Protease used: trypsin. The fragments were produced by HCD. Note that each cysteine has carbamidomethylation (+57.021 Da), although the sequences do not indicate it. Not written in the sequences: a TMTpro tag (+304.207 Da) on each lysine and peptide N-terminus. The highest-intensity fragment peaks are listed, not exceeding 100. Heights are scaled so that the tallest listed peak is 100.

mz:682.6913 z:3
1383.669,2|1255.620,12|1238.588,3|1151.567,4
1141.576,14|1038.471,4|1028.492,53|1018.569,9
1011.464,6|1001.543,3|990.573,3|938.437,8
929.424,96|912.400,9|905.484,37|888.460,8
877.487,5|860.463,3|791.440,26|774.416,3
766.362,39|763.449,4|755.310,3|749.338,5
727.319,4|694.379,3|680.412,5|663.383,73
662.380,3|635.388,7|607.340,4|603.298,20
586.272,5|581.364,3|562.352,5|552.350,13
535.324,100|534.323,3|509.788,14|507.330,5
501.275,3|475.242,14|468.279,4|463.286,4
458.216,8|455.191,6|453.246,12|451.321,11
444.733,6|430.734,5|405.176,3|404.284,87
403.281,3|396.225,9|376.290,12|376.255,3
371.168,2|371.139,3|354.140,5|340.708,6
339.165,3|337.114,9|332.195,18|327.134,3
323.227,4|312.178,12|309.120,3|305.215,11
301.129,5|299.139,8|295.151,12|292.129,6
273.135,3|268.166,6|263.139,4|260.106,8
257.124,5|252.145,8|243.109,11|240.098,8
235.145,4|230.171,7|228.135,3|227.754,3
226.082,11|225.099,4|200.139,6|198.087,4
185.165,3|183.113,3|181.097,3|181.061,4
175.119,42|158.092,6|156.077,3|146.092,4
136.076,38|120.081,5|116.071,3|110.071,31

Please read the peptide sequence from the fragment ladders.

Since the precursor at m/z 682.6913 has charge 3+, its neutral mass is 2045.052 Da.

Reading from the C-terminal end, the y series starts at water plus a proton (19.018):
y1 175.119: +156.101 = R
y2 312.178: +137.059 = H
y3 475.242: +163.064 = Y
y4 603.298: +128.056 = Q
y5 766.362: +163.064 = Y
y6 929.424: +163.062 = Y
y7 1028.492: +99.068 = V
y8 1141.576: +113.084 = L/I
y9 1255.620: +114.044 = N
y10 1383.669: +128.049 = Q
Difference between MH+ and the last y ion: 662.39 = an unassigned stretch

b series, N-terminal end first, starting from the mass of a proton (1.007):
b1 404.284: +403.277 = V with the terminal +304.21
b2 535.324: +131.040 = M
b3 663.383: +128.059 = Q
b4 791.440: +128.057 = Q
b5 905.484: +114.044 = N
b6 1018.569: +113.085 = L/I

The sequence assigned to this spectrum is VMQQNLVYYQYHR, and its computed mass is 2045.048 Da. These steps cannot tell L from I.

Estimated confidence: 99%
Ion assignments:
175.119  y1
312.178  y2
475.242  y3
603.298  y4
766.362  y5
929.424  y6
1028.492  y7
1141.576  y8
1255.620  y9
1383.669  y10
404.284  b1
535.324  b2
663.383  b3
791.440  b4
905.484  b5
1018.569  b6
158.092  y1-NH3
295.151  y2-NH3
458.216  y3-NH3
586.272  y4-NH3
749.338  y5-NH3
912.400  y6-NH3
1011.464  y7-NH3
1238.588  y9-NH3
774.416  b4-NH3
888.460  b5-NH3
1001.543  b6-NH3
376.290  a1
507.330  a2
635.388  a3
763.449  a4
877.487  a5
990.573  a6
200.139  internal NL-CO
228.135  internal NL
235.145  internal VY-CO
243.109  internal QN
257.124  internal QQ
260.106  internal MQ
263.139  internal VY
273.135  internal YH-CO
292.129  internal YQ
299.139  internal YY-CO
301.129  internal YH
327.134  internal YY
371.168  internal QQN
455.191  internal YYQ
110.071  imm(H)
136.076  imm(Y)
305.215  whole tag